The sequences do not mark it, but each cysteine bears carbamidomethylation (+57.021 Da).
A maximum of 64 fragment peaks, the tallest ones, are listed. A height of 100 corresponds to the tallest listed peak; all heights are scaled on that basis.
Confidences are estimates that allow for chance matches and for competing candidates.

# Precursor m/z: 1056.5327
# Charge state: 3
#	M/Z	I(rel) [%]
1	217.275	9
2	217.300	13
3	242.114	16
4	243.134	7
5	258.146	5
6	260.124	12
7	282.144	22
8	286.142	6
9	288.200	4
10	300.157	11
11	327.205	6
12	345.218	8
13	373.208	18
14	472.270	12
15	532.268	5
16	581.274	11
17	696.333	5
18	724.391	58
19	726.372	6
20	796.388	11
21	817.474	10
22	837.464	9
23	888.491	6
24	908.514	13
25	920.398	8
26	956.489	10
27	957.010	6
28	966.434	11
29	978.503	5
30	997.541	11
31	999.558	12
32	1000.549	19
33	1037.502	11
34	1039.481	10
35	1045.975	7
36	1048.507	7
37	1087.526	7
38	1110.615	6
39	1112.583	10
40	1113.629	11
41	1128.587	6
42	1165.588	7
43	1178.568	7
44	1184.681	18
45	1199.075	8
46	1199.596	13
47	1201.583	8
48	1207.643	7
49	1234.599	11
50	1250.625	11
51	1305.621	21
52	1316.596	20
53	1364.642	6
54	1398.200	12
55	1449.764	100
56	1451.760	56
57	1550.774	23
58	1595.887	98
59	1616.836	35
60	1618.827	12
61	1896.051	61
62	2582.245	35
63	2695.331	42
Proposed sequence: TTGIVLDAGDGVTHN(deam)VPVYEGYALPHAIMR
Confidence: possible
Not ruled out: TTGIVLDAGDGVTHNVPVYEGYALPHAIMR with an M+1 precursor - unlikely
Deamidation and a 13C precursor both add about 1 Da.
Assigned peaks (first sequence): 242.114: b3-18, 260.124: b3, 373.208: b4, 472.270: b5, 724.391: y6, 837.464: y7, 908.514: y8, 1128.587: y10, 1199.075: y22^2, 1234.599: y23^2, 1398.200: y26^2, 1616.836: y14

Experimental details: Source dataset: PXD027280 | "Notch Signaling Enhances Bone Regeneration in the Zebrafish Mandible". The sample under study is from Danio rerio. Homogenized mandible tissue protein (200 µg) digested by FASP with LysC and trypsin, C18 desalted; nanoUPLC 180 min reversed-phase gradient on Q Exactive HF, positive ESI, Top15 data-dependent HCD. Conditions of this sample: material: regenerating mandible tissue. The proteins underwent trypsin digestion. The measurements were made on Q Exactive HF. The software merged each recognised isotope cluster into one peak at charge 1.